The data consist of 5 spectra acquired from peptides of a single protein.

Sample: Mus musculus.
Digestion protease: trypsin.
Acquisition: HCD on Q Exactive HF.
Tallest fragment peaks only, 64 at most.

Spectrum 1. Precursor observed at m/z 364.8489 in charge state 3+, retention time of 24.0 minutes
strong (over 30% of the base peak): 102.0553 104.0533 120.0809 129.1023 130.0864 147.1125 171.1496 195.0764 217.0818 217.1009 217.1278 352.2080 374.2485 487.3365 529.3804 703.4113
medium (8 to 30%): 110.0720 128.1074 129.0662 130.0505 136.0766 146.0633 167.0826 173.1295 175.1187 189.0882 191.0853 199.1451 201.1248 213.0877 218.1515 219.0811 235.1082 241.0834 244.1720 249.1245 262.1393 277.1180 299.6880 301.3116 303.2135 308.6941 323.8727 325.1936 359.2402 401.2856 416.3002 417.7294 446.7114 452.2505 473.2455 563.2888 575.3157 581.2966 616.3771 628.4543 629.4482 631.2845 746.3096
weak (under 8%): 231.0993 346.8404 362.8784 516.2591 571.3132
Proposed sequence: EEMSELARK
Reliability: 0.99
Lower-ranked matches: none in contention
Peak assignments: a1 (102.06), immonium M (104.05), y1-18 (129.10), y1-17 (130.09), y1 (147.11), a2 (231.10), b2-18 (241.08), y4^2 (244.17), y5-18^2 (299.69), y2 (303.21), y5^2 (308.69), y6^2 (352.21), y3 (374.25), y7^2 (417.73), y8-18^2 (473.25), y4 (487.34), y5 (616.38), y6 (703.41)

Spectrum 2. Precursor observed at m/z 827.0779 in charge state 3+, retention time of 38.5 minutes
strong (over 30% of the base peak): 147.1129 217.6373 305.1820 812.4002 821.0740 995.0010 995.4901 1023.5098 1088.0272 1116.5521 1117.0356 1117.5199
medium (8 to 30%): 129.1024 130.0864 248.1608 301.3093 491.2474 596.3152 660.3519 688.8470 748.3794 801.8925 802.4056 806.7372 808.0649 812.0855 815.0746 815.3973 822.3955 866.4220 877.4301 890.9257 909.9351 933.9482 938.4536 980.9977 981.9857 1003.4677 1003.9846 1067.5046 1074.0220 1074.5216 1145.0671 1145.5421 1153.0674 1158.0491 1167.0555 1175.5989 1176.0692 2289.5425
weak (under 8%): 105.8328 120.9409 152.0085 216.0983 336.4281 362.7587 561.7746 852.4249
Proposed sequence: GGTLQRSTSFRQGPEESGLGEGTK
Reliability: 0.99
Lower-ranked matches: none in contention
Peak assignments: y1-18 (129.10), y1-17 (130.09), y1 (147.11), b3 (216.10), y2 (248.16), y3 (305.18), y5 (491.25), b11^2 (596.32), b12^2 (660.35), b13^2 (688.85), y8 (748.38), b15^2 (801.89), precursor-18^3 (821.07), b16^2 (866.42), y9 (877.43), b17^2 (909.94), y18^2 (933.95), b18^2 (938.45), b19^2 (995.00), y19-17^2 (1003.47), b20^2 (1023.51), y20-17^2 (1067.50), b21^2 (1088.03), b22^2 (1116.55), b23-18^2 (1158.05), b23^2 (1167.06)

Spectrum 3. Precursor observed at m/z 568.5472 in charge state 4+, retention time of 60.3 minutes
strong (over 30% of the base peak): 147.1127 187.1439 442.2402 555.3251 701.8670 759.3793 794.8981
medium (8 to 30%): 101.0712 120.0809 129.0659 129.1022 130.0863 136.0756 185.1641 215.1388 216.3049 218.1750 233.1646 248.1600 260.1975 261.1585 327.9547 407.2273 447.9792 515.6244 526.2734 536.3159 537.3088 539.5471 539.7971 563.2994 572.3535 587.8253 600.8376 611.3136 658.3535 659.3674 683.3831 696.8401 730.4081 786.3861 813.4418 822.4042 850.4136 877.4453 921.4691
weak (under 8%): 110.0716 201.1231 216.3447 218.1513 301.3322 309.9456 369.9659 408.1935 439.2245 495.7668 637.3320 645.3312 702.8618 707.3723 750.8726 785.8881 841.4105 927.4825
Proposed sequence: RLGDLQADSDESQRALQQLK
Reliability: 0.99
Lower-ranked matches: none in contention
Peak assignments: immonium Q (101.07), y1-18 (129.10), y1-17 (130.09), y1 (147.11), y2 (260.20), b4 (442.24), y9^2 (536.32), b5-18 (537.31), b5 (555.33), y10^2 (600.84), y11^2 (658.35), b6 (683.38), y12^2 (701.87), y13-17^2 (750.87), y13^2 (759.38), y14-18^2 (785.89), y14-18^2 isotope (786.39), y14^2 (794.90), y15-17^2 (850.41)

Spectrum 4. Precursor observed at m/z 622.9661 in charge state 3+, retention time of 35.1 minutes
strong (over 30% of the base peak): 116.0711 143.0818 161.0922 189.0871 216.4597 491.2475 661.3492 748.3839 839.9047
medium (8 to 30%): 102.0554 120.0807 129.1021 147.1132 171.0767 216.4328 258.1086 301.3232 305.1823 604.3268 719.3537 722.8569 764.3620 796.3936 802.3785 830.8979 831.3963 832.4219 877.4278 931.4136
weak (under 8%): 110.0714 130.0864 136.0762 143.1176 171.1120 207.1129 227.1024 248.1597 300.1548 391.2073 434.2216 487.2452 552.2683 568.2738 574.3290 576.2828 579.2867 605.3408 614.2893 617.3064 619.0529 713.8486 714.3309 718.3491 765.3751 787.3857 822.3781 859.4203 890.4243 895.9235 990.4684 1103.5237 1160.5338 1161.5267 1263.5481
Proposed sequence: STSFRQGPEESGLGEGTK
Reliability: 0.99
Lower-ranked matches: none in contention
Peak assignments: immonium E (102.06), y2-17^2 (116.07), immonium F (120.08), y1-18 (129.10), y1-17 (130.09), internal GL-28 (143.12), y1 (147.11), a2 (161.09), b2-18 (171.08), internal GL (171.11), b2 (189.09), internal PE (227.10), y2 (248.16), b3-18 (258.11), internal LGE (300.15), y3 (305.18), internal SFR (391.21), y4 (434.22), y5 (491.25), y11^2 (552.27), b5 (579.29), y6 (604.33), y7 (661.35), y14-18^2 (713.85), y14-17^2 (714.33), y14^2 (722.86), y8 (748.38), b7 (764.36), y15-18^2 (787.39), y15^2 (796.39), y16-18^2 (830.90), y16-17^2 (831.40), y16^2 (839.90), y9-18 (859.42), y9 (877.43), y17^2 (890.42), b9 (990.47), y11 (1103.52), y12 (1160.53), b12 (1263.55)

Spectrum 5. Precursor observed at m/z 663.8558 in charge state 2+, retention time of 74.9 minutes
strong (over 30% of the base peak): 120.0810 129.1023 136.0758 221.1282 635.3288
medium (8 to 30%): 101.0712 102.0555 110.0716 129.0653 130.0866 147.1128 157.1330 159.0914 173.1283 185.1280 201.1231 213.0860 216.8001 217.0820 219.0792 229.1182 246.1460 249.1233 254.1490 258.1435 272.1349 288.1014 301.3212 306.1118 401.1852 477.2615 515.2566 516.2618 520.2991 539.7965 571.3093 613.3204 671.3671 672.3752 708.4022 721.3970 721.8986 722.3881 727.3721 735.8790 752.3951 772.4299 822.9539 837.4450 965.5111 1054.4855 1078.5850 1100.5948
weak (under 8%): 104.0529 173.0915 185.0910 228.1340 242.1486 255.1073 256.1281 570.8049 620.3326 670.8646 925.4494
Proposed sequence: TFLQELERYK
Reliability: 0.99
Lower-ranked matches: none in contention
Peak assignments: immonium Q (101.07), immonium E (102.06), immonium F (120.08), y1-18 (129.10), y1-17 (130.09), immonium Y (136.08), y1 (147.11), a2 (221.13), b2 (249.12), y8^2 (539.80), y5 (708.40), y6 (837.45), y7 (965.51), y8 (1078.59)

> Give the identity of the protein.
Unconventional myosin-XVIIIa (Myo18a, Q9JMH9).